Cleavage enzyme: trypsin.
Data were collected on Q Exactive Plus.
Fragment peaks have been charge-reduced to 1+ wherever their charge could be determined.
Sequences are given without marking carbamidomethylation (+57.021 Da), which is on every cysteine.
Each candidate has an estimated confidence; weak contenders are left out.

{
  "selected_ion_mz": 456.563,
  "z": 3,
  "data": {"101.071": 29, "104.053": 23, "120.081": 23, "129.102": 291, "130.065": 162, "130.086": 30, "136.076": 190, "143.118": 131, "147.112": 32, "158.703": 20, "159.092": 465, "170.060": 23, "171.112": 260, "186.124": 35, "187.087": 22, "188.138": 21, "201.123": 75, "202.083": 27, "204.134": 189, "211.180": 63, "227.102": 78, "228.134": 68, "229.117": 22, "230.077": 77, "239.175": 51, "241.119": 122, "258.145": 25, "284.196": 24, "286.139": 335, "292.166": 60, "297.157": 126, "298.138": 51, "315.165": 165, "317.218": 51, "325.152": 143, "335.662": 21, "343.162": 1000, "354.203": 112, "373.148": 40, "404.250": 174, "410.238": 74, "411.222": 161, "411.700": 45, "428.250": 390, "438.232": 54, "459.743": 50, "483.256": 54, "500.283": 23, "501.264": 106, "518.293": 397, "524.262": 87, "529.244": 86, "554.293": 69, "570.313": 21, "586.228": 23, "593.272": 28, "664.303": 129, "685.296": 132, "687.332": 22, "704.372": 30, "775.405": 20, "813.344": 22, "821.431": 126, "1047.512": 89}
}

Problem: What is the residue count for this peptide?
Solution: It has 11 residues.

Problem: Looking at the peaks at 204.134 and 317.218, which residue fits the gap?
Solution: The match is leucine or isoleucine (L/I): gap 113.084, residue mass 113.084.

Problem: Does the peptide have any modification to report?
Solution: Negative.

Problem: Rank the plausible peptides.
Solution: {"YKWDAWNSLGK": "very high"}

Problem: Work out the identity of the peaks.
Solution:
ion	m/z
y1	147.112
y2	204.134
y3	317.218
y4	404.250
y5	518.293
y6	704.372
y7	775.405
b2	292.166
b4	593.272
b5	664.303
y1-H2O	129.102
y1-NH3	130.086
y2-H2O	186.124
y5-H2O	500.283
y5-NH3	501.264
int(SLG)	258.145
int(NSL-H2O)	297.157
int(NSL)	315.165
int(WDA)	373.148
Imm-Y	136.076
Imm-W	159.092